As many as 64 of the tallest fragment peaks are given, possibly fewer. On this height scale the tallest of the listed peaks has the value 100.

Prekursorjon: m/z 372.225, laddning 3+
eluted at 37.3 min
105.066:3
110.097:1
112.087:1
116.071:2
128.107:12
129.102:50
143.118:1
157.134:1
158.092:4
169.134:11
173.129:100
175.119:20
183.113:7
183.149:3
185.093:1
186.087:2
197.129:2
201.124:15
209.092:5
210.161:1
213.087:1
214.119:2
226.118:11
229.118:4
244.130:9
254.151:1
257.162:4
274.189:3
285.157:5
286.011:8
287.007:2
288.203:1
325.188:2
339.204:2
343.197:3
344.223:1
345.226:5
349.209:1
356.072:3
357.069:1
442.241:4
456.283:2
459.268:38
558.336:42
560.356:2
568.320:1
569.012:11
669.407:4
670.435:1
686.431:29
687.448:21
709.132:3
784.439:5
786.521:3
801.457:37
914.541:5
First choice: SIIDKVNAVR, firm
Chemical formula: C48H87N15O15
Annotated peaks:
105.066:3 unassigned
110.097:1 unassigned
112.087:1 R-NH3 immonium
116.071:2 unassigned
128.107:12 unassigned
129.102:50 unassigned
143.118:1 unassigned
157.134:1 unassigned
158.092:4 y1-NH3
169.134:11 unassigned
173.129:100 a2
175.119:20 y1
183.113:7 b2-H2O
183.149:3 unassigned
185.093:1 unassigned
186.087:2 internal NA
197.129:2 unassigned
201.124:15 b2
209.092:5 unassigned
210.161:1 unassigned
213.087:1 unassigned
214.119:2 internal VN
226.118:11 unassigned
229.118:4 internal ID
244.130:9 internal DK
254.151:1 unassigned
257.162:4 y2-NH3
274.189:3 y2
285.157:5 internal VNA
286.011:8 unassigned
287.007:2 unassigned
288.203:1 unassigned
325.188:2 unassigned
339.204:2 unassigned
343.197:3 internal DKV
344.223:1 unassigned
345.226:5 y3
349.209:1 unassigned
356.072:3 unassigned
357.069:1 unassigned
442.241:4 y4-NH3
456.283:2 internal IDKV
459.268:38 y4
558.336:42 y5
560.356:2 unassigned
568.320:1 unassigned
569.012:11 unassigned
669.407:4 y6-NH3
670.435:1 unassigned
686.431:29 y6
687.448:21 unassigned
709.132:3 unassigned
784.439:5 y7-NH3
786.521:3 unassigned
801.457:37 y7
914.541:5 y8

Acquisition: Cleavage enzyme: trypsin. The data come from Q Exactive.